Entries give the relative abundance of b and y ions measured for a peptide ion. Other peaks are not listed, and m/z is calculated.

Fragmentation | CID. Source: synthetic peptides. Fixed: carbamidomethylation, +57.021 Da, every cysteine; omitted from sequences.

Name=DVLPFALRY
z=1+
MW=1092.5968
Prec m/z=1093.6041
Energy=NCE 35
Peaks
978.577, 1000 y_8
912.530, 120 b_8
766.425, 60 y_6
879.509, 40 y_7
643.345, 30 b_6
756.429, 20 b_7

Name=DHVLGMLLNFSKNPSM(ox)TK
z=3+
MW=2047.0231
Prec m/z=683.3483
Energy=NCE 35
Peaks
848.942, 1000 y_15^2
898.476, 790 y_16^2
792.400, 670 y_14^2
352.162, 270 b_3
253.093, 220 b_2
579.281, 120 y_5
693.324, 110 y_6
465.246, 90 b_4
766.392, 80 b_7
763.889, 70 y_13^2
641.827, 60 y_11^2
653.308, 60 b_6
908.451, 60 y_8
698.369, 50 y_12^2
951.466, 50 b_17^2
528.263, 40 y_9^2
735.382, 40 b_13^2
783.909, 40 b_14^2
821.419, 40 y_7
879.476, 40 b_8
585.285, 30 y_10^2
900.942, 30 b_16^2
993.519, 30 b_9
1055.519, 30 y_9
1169.562, 30 y_10
482.228, 20 y_4
522.267, 20 b_5
570.797, 20 b_10^2
1140.587, 20 b_10
1227.619, 20 b_11

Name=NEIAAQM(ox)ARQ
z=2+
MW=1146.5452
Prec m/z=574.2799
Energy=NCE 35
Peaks
791.383, 1000 y_7
720.346, 764 y_6
1001.483, 764 b_9
357.177, 697 b_3
244.093, 540 b_2
904.467, 472 y_8
428.214, 438 b_4
501.245, 393 b_9^2
452.737, 371 y_8^2
374.215, 360 y_3
845.382, 303 b_8
649.309, 292 y_5
774.345, 270 b_7
303.178, 259 y_2
499.251, 259 b_5
521.250, 236 y_4
627.310, 124 b_6
517.258, 112 y_9^2
396.195, 56 y_7^2
360.677, 11 y_6^2
1033.510, 11 y_9

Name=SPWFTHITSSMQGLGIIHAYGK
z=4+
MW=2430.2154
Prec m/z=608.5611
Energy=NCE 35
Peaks
749.717, 1000 y_20^3
688.378, 870 y_6
781.903, 630 y_15^2
731.380, 350 y_14^2
638.668, 270 y_18^3
514.798, 250 y_10^2
858.483, 250 y_8
575.294, 170 y_5
578.827, 150 y_11^2
429.745, 140 y_8^2
756.346, 130 b_6
689.016, 120 b_19^3
702.324, 120 b_12^2
486.287, 110 y_9^2
644.348, 110 y_12^2
815.888, 110 b_15^2
838.445, 100 y_16^2
435.219, 90 b_7^2
438.235, 70 y_4
485.743, 70 b_8^2
997.501, 70 b_18^2
371.171, 60 b_3
378.677, 60 b_6^2
572.775, 60 b_10^2
928.972, 60 b_17^2
344.692, 50 y_6^2
367.198, 50 y_3
487.922, 50 y_14^3
529.259, 50 b_9^2
787.377, 50 b_14^2
801.462, 50 y_7
1028.589, 50 y_10
288.150, 40 y_5^2
401.235, 40 y_7^2
518.240, 40 b_4
665.337, 40 b_18^3
872.430, 40 b_16^2
185.092, 30 b_2
386.221, 30 y_11^3
762.377, 30 b_21^3
957.499, 30 y_18^2
971.567, 30 y_9
204.134, 20 y_2
219.621, 20 y_4^2
458.911, 20 y_13^3
521.605, 20 y_15^3
619.287, 20 b_5
687.691, 20 y_19^3
869.430, 20 b_7
906.975, 20 y_17^2
970.478, 20 b_8
1031.033, 20 y_19^2
1057.510, 20 b_9
1144.542, 20 b_10
1033.020, 10 b_19^2